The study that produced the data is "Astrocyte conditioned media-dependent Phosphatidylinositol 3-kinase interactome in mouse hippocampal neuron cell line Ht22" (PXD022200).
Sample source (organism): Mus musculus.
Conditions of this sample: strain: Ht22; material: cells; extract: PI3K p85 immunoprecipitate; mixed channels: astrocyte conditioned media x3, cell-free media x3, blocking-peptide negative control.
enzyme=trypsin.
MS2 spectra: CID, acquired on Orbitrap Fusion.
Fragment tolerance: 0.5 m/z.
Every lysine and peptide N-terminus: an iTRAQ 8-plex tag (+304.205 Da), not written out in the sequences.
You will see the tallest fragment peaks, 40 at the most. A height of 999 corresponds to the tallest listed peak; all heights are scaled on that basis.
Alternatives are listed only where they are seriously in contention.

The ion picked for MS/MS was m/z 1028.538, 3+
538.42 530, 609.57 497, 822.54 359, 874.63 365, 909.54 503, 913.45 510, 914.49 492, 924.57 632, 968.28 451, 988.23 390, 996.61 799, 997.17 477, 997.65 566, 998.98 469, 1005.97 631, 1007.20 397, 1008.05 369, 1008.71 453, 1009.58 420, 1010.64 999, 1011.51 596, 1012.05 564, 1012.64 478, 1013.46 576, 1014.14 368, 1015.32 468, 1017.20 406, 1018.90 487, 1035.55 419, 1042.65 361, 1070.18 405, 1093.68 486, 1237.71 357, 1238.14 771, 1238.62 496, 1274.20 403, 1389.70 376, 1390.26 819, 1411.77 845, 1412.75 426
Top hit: M[+15.9949]SGDLSSNVTVSVTSSTISSNVASK isolated at M+1 [low] or M[+15.9949]SGDLSSN[+0.9840]VTVSVTSSTISSNVASK [very low]
Peak annotations under the best match: 538.42 y2; 609.57 y3; 822.54 y5; 909.54 y6; 996.61 y7; 1237.71 b22(2+); 1411.77 b11; 1412.75 b11 isotope